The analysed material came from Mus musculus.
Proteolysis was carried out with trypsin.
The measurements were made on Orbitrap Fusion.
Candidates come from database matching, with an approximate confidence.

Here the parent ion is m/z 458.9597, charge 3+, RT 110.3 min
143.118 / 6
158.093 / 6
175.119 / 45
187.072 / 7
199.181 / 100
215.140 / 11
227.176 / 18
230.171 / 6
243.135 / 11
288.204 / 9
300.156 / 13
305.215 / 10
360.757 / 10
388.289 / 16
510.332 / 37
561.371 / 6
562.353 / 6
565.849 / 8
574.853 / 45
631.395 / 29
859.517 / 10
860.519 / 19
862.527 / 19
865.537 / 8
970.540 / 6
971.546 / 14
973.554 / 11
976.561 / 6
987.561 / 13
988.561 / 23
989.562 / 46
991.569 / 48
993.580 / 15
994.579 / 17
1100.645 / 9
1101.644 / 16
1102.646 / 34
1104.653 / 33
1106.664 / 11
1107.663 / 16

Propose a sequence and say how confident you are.
ILEGLEK[+304.2071]LR
Conf.: 99%
Next best: nothing close

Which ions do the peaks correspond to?
175.12 (y1), 288.20 (y2), 360.76 (y3(2+)), 510.33 (y6(2+)), 574.85 (y7(2+)), 631.40 (y8(2+)), 227.18 (b2), 158.09 (y1-NH3), 565.85 (y7-H2O(2+)), 199.18 (a2), 300.16 (internal-LEG), 305.22 (tag ion)

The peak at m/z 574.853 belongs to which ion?
m/z: 574.853 | Ion: y7(2+) | Description: the last 7 residues (EGLEKLR), charge 2+

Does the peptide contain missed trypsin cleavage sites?
Uncut after K7; total 1.

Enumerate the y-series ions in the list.
y1, y2, y3, y6, y7 and y8.

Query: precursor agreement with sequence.
Since the calculated m/z is 458.9595, the error works out to +0.4 ppm.